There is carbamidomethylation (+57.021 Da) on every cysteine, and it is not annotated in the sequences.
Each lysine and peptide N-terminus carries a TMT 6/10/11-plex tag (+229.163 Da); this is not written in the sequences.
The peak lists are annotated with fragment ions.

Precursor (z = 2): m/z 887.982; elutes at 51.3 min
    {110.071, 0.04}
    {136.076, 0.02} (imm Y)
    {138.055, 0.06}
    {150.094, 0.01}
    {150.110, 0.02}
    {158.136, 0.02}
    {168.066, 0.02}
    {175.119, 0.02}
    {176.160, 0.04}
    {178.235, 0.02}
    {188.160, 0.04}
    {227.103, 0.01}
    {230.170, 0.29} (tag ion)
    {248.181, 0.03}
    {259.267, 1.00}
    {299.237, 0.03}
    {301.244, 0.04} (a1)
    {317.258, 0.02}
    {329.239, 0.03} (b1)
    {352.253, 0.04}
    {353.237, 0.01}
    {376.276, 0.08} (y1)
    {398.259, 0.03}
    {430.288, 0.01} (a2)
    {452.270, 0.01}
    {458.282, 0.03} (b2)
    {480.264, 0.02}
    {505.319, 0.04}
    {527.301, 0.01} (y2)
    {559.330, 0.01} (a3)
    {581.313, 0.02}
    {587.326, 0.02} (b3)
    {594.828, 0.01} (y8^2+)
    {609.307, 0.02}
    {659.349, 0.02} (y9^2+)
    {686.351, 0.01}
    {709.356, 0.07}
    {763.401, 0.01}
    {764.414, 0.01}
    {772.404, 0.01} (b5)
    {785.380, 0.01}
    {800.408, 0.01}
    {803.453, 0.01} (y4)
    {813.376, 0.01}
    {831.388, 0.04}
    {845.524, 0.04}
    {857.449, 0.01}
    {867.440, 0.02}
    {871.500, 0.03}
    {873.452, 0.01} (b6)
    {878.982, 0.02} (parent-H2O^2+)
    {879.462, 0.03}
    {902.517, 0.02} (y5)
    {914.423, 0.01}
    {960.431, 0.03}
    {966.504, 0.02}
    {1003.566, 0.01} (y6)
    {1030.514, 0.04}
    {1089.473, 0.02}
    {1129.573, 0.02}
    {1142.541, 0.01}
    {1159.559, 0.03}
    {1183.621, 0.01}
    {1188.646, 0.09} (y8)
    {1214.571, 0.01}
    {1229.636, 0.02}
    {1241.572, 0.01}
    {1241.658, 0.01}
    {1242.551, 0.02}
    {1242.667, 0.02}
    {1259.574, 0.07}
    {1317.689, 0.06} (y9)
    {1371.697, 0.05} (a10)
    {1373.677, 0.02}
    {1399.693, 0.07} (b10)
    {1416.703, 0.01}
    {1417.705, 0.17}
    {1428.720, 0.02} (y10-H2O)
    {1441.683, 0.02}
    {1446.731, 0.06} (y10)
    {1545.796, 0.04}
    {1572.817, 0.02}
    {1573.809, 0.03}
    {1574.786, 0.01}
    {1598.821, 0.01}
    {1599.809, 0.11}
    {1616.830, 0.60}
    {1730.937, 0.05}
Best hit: VEEGQTVYIEK with a sodium ion in place of a proton (+21.982 Da); the site is not settled
P(correct): 0.90
Other possibilities: none found
Protein: Large ribosomal subunit protein bL21 (rplU, P26908)
Residues: 14-24
Taxon: Bacillus subtilis
Observed mass: 1773.949 Da

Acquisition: The sample was obtained from Bacillus subtilis PY79. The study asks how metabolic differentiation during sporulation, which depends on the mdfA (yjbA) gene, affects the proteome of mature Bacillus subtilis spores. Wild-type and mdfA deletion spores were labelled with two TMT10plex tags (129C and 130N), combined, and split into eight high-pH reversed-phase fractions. Sample conditions: strain: PY79; material: mature spores; extract: high pH reversed-phase peptide fraction; fraction: 2. The proteins were cleaved with trypsin. Recorded on Orbitrap Fusion.